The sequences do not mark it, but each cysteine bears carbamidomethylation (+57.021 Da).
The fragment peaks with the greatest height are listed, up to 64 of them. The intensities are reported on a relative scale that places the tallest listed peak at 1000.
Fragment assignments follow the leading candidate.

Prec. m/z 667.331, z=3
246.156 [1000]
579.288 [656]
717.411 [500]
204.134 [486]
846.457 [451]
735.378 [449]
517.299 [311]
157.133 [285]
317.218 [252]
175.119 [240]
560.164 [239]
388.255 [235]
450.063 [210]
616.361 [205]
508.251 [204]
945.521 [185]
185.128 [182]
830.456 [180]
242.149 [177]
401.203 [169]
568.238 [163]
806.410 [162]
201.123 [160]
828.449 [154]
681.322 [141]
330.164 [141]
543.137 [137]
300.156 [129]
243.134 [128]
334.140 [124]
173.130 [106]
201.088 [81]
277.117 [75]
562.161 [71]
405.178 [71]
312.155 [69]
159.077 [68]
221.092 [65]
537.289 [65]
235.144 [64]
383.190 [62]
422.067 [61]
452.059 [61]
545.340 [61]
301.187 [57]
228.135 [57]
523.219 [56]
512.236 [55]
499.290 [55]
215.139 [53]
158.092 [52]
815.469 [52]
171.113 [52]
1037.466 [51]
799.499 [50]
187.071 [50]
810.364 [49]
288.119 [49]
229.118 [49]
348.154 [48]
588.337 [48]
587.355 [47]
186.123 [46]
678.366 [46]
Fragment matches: y7 at 717.411 | y2 at 204.134 | y8 at 846.457 | y5 at 517.299 | y3 at 317.218 | y4 at 388.255 | y6 at 616.361 | y9 at 945.521 | int. ALG at 242.149 | int. ALES at 401.203 | b5 at 568.238 | y8-H2O at 828.449 | b6 at 681.322 | int. LES at 330.164 | int. AVE at 300.156 | int. GFE at 334.140 | int. GFEA at 405.178 | int. LES-H2O at 312.155 | b2 at 221.092 | y5-H2O at 499.290 | b10-H2O at 1037.466 | b7 at 810.364 | int. FEA at 348.154 | y2-H2O at 186.123
Interpretation: YGFEALESSAVETVEALGK
Estimated probability: 0.99
Modifications: none
Chemical formula: C89H138N20O32
Explained intensity: 43%
Backbone bonds with an ion: 12 of 18
Source protein: Histidine--tRNA ligase (hisS, Q5LVN3)
Observed mass: 1998.971 Da
Order not shown by the fragments: Y1-G2, F3-A5, S8-A10, G18-K19

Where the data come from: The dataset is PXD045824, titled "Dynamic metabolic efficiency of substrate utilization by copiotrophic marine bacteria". Species listed for the study: Alteromonas macleodii and Ruegeria pomeroyi DSS-3. Recorded for this sample: strain: DSS-3; material: cells; medium: acetate. The protease used was trypsin. Mass spectrometer: Orbitrap Fusion.